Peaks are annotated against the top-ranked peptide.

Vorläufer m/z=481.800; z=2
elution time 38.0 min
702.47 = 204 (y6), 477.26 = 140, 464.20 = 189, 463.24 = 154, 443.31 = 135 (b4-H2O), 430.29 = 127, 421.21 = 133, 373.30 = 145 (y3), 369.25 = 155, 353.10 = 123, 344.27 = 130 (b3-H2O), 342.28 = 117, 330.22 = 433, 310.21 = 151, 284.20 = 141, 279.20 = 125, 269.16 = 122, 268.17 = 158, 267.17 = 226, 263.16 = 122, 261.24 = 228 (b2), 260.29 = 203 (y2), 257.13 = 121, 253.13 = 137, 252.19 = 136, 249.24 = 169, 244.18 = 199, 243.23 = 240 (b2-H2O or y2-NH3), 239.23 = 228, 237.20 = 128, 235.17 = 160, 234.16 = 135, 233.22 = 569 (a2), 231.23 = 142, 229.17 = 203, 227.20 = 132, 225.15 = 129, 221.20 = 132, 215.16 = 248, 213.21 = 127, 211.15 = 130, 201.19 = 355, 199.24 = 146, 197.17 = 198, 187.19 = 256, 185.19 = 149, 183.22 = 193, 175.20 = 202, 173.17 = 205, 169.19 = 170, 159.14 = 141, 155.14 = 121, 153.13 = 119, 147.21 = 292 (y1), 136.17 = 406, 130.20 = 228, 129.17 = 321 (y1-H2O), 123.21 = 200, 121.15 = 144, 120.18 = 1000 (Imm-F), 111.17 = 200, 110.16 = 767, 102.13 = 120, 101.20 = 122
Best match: IFTVEILK (0.95)
Modifications: none
Calculated monoisotopic mass: 961.5848 Da
Backbone bonds with an ion: 4 of 7
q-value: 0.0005
Protein's organism: Apis mellifera
Precursor neutral mass: 961.585 Da
Residues whose order the peaks leave open: I1-F2, T3-E5

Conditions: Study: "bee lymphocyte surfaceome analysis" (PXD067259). The sample material stems from Apis mellifera. Enzyme: trypsin. Acquisition: HCD on Orbitrap Exploris 240. MS2 resolution: low (0.5 m/z tolerance).